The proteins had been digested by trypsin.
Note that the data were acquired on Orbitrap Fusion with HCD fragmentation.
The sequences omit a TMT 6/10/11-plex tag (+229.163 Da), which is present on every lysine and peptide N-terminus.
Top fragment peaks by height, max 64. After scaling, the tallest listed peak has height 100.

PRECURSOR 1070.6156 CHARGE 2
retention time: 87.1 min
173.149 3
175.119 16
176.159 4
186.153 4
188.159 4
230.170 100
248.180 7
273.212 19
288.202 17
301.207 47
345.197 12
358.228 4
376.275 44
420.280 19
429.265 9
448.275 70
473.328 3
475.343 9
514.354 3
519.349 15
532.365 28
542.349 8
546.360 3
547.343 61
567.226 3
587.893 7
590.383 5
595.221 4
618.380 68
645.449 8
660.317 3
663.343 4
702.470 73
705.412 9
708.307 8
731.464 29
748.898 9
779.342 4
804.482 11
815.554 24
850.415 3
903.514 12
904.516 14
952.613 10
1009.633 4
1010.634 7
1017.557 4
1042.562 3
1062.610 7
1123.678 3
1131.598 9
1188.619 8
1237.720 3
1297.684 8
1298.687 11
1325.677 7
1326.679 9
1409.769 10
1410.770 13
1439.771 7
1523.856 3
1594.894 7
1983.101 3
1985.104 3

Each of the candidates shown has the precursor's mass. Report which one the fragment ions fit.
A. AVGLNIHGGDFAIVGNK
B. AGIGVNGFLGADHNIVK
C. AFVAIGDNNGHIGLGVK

C, peptide AFVAIGDNNGHIGLGVK. b and y ion matches: 3 for A, 5 for B and 22 for C.

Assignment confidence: very high, 99%
Peak annotations: 230.170 cleaved tag, 702.470 y5+, 448.275 b2+, 618.380 b4+, 547.343 b3+, 301.207 b1+, 376.275 y1+, 731.464 b5+, 532.365 y3+, 815.554 y6+, 273.212 a1+, 420.280 a2+, 519.349 a3+, 1410.770 y12+ isotope, 903.514 b7+, 1298.687 a11+ isotope, 1409.769 y12+, 952.613 y7+, 1131.598 b9+, 475.343 y2+, 1326.679 b11+ isotope, 645.449 y4+, 1188.619 b10+, 1297.684 a11+, 1325.677 b11+, 590.383 a4+, 1009.633 y8+, 1017.557 b8+, 663.343 b11++, 1237.720 y10+, 1123.678 y9+, 514.354 y3-H2O+